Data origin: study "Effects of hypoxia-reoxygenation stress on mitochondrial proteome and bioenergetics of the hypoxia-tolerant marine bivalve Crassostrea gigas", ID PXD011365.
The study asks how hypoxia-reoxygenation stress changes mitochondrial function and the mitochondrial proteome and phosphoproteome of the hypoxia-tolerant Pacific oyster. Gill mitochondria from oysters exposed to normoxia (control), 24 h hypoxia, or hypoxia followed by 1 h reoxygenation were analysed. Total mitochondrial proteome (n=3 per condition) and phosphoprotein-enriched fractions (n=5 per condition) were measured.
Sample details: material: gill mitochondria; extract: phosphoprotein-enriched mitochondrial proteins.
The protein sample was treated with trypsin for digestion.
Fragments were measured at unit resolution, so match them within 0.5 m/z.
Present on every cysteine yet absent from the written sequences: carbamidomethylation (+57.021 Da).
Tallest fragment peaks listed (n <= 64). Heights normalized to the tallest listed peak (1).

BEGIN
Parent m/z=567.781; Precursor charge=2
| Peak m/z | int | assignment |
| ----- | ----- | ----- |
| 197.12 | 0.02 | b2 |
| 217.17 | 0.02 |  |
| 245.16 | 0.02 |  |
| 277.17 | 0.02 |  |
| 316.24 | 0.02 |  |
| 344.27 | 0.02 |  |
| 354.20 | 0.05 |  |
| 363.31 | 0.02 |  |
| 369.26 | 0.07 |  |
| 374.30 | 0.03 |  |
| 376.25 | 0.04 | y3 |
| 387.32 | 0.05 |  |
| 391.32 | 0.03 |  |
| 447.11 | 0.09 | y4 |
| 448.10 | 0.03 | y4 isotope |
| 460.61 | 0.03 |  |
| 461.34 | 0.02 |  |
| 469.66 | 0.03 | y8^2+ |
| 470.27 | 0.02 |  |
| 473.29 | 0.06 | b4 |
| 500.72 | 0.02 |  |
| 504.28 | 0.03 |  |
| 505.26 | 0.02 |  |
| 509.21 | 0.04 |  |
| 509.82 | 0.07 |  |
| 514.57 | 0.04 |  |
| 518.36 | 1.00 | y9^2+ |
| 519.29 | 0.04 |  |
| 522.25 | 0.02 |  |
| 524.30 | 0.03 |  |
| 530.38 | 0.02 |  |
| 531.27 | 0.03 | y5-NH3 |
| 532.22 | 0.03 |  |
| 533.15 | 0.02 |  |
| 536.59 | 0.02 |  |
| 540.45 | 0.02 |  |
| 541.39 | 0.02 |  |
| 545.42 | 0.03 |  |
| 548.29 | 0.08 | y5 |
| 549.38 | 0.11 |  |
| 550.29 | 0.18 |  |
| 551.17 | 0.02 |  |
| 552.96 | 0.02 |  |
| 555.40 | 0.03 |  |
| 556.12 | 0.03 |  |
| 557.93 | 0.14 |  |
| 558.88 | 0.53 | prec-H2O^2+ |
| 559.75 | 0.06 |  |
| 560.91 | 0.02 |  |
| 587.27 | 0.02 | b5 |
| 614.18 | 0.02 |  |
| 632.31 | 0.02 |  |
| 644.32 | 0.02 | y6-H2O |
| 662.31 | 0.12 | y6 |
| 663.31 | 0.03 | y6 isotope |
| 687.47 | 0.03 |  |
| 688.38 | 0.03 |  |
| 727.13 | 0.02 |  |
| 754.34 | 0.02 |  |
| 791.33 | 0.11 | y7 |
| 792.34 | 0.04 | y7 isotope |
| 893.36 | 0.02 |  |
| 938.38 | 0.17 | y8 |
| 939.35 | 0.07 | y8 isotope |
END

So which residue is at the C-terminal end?
R = arginine.

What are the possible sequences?
VPFENTASNR
Certainty: confident

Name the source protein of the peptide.
Neuroglian (A0A8W8LSE8), residues 1133 to 1142 (shared; other genes: 1).